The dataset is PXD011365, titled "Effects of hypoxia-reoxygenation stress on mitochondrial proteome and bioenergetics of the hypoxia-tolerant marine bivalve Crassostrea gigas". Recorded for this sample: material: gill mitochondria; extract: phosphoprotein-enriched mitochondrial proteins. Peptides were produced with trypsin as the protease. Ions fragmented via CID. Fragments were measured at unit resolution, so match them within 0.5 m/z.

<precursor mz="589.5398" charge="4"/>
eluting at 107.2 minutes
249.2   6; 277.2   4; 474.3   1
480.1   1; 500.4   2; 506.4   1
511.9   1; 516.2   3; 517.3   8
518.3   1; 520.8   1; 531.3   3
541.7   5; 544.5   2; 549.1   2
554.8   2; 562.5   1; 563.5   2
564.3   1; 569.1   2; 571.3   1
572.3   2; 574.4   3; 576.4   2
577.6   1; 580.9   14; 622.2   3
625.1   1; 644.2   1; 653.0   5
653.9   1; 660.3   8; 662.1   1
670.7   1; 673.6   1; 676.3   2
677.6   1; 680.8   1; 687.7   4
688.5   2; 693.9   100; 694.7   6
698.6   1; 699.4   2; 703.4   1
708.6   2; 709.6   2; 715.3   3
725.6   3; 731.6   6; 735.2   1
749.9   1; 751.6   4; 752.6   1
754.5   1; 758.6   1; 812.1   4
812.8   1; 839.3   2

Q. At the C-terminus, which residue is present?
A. R, arginine.

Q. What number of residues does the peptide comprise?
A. A total of 19 residues.

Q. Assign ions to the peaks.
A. y(6) (839.3), y(8)++ +GH (517.3), y(13)++ (812.1), y(16)+++ +NLK (660.3), y(17)+++ +T (693.9), b(2) +YL (277.2), a(2) (249.2)

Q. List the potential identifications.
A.
  YLTNLKPETFDGHYSDIWR | 0.99

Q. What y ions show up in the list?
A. y6, y8, y13, y16 and y17.

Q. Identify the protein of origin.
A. Mitochondria-eating protein C-terminal domain-containing protein (A0A8W8KMA0), residues 274 to 292.

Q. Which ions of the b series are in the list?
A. b2.

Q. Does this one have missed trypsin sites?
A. It has none.